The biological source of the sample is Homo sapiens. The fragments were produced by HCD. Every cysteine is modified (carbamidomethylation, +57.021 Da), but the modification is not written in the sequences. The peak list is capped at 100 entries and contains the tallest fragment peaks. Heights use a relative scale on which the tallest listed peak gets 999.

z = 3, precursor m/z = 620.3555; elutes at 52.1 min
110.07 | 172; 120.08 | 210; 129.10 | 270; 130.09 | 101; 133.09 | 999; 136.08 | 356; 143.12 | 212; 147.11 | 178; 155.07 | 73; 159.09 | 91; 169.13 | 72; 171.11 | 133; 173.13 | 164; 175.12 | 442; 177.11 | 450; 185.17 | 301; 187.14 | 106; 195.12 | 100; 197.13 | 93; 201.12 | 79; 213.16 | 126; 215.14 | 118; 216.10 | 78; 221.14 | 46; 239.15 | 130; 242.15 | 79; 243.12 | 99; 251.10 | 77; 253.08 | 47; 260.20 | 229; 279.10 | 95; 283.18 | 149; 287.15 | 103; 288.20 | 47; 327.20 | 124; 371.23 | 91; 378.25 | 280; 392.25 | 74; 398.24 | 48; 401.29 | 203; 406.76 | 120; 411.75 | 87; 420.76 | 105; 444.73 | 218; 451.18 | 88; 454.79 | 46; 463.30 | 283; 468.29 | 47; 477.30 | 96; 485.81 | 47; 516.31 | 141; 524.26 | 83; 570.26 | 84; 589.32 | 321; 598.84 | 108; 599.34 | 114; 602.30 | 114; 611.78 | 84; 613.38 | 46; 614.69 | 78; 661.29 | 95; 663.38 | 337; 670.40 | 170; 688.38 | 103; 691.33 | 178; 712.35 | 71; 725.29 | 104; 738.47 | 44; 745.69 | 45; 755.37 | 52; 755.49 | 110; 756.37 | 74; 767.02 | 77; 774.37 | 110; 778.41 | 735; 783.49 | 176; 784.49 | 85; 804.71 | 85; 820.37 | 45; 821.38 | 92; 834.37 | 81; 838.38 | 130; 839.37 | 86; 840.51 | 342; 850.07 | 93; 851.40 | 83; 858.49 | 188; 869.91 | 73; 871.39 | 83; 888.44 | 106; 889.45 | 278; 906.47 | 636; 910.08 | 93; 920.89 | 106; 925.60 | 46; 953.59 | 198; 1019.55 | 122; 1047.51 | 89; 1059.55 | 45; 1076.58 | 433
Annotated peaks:
- y1+, 175.12
- y2+, 288.20
- y3+, 401.29
- y4+, 516.31
- y5+, 663.38
- y6+, 778.41
- y7+, 906.47
- y8+, 1019.55
- y9+, 1076.58
- b6+, 670.40
- b7++, 392.25
- b8+, 840.51
- b8++, 420.76
- b9+, 953.59
- b9++, 477.30
- b11++, 598.84
- y7-H2O+, 888.44
- y7-NH3+, 889.45
- y7-H2O++, 444.73
- y9-NH3+, 1059.55
- b8-H2O++, 411.75
- b9-H2O++, 468.29
- a1+, 129.10
- parent-NH3+++, 614.69
- imm(F), 120.08
- b11++ isotope, 599.34
Proposed peptide: (carb)-IKISQGLGLQDFDLIR, almost certain
Mods: carbamylation on the N-terminus
Elemental formula: C83H139N23O25
Share of listed intensity explained: 37%
Bonds covered: 10 of 15
Observed mass: 1858.045 Da